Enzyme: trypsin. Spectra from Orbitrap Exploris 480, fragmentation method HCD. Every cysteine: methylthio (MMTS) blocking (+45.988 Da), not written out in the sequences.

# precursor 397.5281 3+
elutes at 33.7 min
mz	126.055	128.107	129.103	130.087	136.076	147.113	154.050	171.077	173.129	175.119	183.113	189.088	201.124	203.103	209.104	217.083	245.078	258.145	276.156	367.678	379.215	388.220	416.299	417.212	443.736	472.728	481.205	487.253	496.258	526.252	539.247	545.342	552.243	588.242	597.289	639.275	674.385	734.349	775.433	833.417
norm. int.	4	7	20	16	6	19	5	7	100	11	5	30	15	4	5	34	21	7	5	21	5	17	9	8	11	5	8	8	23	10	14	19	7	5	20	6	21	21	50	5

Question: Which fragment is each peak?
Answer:
147.113,y1
276.156,y2
526.252,y4
597.289,y5
734.349,y6
367.678,y6++
833.417,y7
417.212,y7++
539.247,y9++
129.103,y1-H2O
130.087,y1-NH3
258.145,y2-H2O
472.728,y8-H2O++
201.124,a2
481.205,int. DEVH
136.076,immonium Y

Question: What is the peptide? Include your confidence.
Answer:
1) LDEVHASYEK (prob. 99%)